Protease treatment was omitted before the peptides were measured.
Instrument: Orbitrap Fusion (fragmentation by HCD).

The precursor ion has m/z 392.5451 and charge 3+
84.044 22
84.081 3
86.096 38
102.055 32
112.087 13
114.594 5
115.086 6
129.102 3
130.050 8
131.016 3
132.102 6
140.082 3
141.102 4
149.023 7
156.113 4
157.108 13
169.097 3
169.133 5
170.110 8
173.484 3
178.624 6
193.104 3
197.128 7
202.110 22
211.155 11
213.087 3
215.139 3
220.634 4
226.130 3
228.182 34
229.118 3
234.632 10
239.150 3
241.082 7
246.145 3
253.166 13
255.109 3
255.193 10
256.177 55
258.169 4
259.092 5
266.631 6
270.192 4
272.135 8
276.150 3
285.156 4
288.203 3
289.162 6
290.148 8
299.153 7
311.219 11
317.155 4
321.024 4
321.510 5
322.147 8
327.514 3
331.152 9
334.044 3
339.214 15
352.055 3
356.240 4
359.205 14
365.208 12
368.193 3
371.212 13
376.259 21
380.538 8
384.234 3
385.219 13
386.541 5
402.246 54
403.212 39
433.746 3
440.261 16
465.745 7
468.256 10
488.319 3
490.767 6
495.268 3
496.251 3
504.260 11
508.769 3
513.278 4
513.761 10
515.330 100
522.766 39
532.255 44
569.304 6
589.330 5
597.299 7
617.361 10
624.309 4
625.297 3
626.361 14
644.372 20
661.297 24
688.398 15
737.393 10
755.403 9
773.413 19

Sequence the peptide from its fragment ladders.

Precursor: m/z 392.5451; charge: 3+; neutral mass: 1174.613 Da.

The y ladder begins at 19.018 (water plus a proton) and is read from the C-terminus:
y1 132.102: +113.084 = L/I
y2 246.145: +114.043 = N
y3 402.246: +156.101 = R
y4 515.330: +113.084 = L/I
y5 644.372: +129.042 = E
y6 773.413: +129.041 = E
Last y ion to MH+: 402.21 = a gap, not read here

Reading the b ions from the N-terminus, with a proton (1.007) as the start:
b2 256.177: +255.170 = possibly R + V
b3 403.212: +147.035 = M(+15.99)
b4 532.255: +129.043 = E
b5 661.297: +129.042 = E

Partial sequence: [255.170]M(ox)EELRNL. Leu and Ile weigh the same, so both are written L.

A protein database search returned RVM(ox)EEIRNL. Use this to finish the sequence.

Gap 255.170 -> RV (255.170)
Total: 1174.613 Da calculated, 1174.613 Da from the precursor.

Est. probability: 99%
Identified fragments:
- imm E-H2O, 84.044
- imm L/I, 86.096
- imm E, 102.055
- imm R-NH3, 112.087
- y1, 132.102
- b3-H2O++, 193.104
- b3++, 202.110
- a2, 228.182
- y2-NH3, 229.118
- b2-NH3, 239.150
- int EE-H2O, 241.082
- y2, 246.145
- b2, 256.177
- y4++, 258.169
- int EE, 259.092
- b4++, 266.631
- int IR, 270.192
- b5-H2O++, 322.147
- b5++, 331.152
- b3-CH4SO, 339.214
- parent-CH4SO+++, 371.212
- y3-H2O, 384.234
- y3-NH3, 385.219
- parent-H2O+++, 386.541
- y3, 402.246
- b3, 403.212
- b7++, 465.745
- b4-CH4SO, 468.256
- a4, 504.260
- int EIRN, 513.278
- b8-H2O++, 513.761
- y4, 515.330
- b8++, 522.766
- b4, 532.255
- b5-CH4SO, 597.299
- y5-H2O, 626.361
- y5, 644.372
- b5, 661.297
- y6-H2O, 755.403
- y6, 773.413